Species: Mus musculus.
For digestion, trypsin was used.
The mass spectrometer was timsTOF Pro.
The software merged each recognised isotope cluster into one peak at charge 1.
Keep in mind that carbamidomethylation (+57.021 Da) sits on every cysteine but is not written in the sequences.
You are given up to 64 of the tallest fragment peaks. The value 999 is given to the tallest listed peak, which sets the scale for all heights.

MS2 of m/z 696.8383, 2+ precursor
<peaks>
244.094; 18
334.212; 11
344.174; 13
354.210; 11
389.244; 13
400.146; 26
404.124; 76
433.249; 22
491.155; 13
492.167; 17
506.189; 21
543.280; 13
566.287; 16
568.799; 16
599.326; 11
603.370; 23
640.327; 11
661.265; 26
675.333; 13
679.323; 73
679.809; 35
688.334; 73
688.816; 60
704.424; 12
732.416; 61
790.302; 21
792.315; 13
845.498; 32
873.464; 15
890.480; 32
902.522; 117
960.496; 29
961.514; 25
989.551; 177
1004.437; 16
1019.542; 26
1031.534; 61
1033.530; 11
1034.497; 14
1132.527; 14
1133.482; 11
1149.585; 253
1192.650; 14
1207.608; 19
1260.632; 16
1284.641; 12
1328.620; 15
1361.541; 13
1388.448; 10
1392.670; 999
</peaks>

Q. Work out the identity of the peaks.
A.
244.094: b2+
389.244: y3+
404.124: b3+
491.155: b4+
566.287: y9-H2O++
603.370: y4+
661.265: b6+
688.334: precursor-NH3++
732.416: y5+
790.302: b7+
845.498: y6+
902.522: y7+
989.551: y8+
1004.437: b8+
1133.482: b9+
1149.585: y9+
1260.632: y10-NH3+
1392.670: precursor+

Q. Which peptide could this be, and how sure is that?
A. DQCSGLEK[hydroxyisobutyryl]ELK
Confidence in the match: 0.90
Close rivals: none

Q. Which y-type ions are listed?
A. y3, y4, y5, y6, y7, y8 and y9.